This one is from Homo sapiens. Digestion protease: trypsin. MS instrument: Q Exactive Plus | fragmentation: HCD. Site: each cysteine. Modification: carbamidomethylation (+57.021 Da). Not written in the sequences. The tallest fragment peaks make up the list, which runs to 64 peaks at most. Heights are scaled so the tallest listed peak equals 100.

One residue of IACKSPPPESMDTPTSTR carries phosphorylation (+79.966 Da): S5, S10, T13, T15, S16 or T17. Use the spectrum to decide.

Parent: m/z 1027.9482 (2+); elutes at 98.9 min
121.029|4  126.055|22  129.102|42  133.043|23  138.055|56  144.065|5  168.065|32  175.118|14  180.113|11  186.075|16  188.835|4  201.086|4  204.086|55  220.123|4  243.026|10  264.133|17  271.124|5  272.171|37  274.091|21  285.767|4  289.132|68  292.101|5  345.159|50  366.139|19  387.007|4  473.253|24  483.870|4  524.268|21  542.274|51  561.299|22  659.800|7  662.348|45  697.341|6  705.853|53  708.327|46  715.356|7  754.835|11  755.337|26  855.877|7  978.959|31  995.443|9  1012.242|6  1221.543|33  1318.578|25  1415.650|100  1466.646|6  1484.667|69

There is a fit between y13 2+ at 708.327, y11 at 1221.543 and y13 at 1415.650 and S5, and none between y13 2+ at 708.327, y11 at 1221.543 and y13 at 1415.650 and S10. The signal assigned to y6 at 662.348, y13 2+ at 708.327 and y13 at 1415.650 is compatible with S5 and not with T13. Modification at S5 explains y6 at 662.348, y13 2+ at 708.327 and y13 at 1415.650; modification at T15 does not. Localized to S5: IACKS[+79.9663]PPPESMDTPTSTR.

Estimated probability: 99%
Fragment ions:
m/z 1415.650: y13
m/z 1484.667: y14-H3PO4
m/z 289.132: CK internal
m/z 542.274: b5-H3PO4
m/z 345.159: b3
m/z 708.327: y13 2+
m/z 662.348: y6
m/z 1221.543: y11
m/z 978.959: precursor-H3PO4 2+
m/z 1318.578: y12
m/z 473.253: b4
m/z 133.043: immonium C(cam)
m/z 561.299: y5
m/z 175.118: y1
m/z 995.443: y9
m/z 855.877: y15 2+
m/z 659.800: y12 2+